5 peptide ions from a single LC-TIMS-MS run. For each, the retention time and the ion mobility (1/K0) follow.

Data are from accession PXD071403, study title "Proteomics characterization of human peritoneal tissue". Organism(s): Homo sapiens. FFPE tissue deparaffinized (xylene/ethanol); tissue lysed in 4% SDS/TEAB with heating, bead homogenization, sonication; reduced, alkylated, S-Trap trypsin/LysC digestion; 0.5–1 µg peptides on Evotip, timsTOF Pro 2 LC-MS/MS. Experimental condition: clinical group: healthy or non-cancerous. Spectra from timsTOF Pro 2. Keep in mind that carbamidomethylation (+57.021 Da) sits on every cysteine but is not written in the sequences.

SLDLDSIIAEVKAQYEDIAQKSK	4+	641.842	85.8	0.903
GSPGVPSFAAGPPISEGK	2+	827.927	45.5	1.030
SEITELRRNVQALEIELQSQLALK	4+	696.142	84.7	0.903
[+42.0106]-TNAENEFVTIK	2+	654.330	34.9	0.961
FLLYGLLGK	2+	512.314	73.2	0.857